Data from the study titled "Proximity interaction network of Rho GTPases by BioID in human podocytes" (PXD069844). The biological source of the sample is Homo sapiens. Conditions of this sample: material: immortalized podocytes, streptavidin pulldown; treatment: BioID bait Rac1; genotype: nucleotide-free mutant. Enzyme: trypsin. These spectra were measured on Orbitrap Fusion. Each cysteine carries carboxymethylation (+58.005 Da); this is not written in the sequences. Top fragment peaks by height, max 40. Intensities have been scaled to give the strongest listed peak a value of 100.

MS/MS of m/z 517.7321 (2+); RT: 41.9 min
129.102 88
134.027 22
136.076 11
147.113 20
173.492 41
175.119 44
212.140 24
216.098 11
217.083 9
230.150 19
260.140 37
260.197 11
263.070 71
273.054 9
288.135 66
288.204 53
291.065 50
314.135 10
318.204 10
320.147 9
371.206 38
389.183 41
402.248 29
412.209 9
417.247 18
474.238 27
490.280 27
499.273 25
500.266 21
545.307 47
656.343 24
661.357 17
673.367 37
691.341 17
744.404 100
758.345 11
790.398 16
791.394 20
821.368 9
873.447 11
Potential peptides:
  CEAQQELR - firm
Mods: only the fixed ones
Chemical formula: C40H67N13O17S
Mass error: -0.2 ppm
Explained intensity: 42%
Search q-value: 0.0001
Source protein: Cytospin-B (SPECC1, Q5M775)
Protein positions: 740-747
Observed mass: 1033.450 Da
Fragment matches:
129.102 88 unassigned
134.027 22 a1
136.076 11 unassigned
147.113 20 unassigned
173.492 41 unassigned
175.119 44 y1
212.140 24 unassigned
216.098 11 unassigned
217.083 9 unassigned
230.150 19 unassigned
260.140 37 unassigned
260.197 11 unassigned
263.070 71 a2
273.054 9 b2-H2O
288.135 66 unassigned
288.204 53 y2
291.065 50 b2
314.135 10 unassigned
318.204 10 unassigned
320.147 9 unassigned
371.206 38 unassigned
389.183 41 unassigned
402.248 29 unassigned
412.209 9 unassigned
417.247 18 y3
474.238 27 unassigned
490.280 27 unassigned
499.273 25 unassigned
500.266 21 unassigned
545.307 47 y4
656.343 24 y5-NH3
661.357 17 unassigned
673.367 37 y5
691.341 17 unassigned
744.404 100 y6
758.345 11 unassigned
790.398 16 unassigned
791.394 20 unassigned
821.368 9 unassigned
873.447 11 y7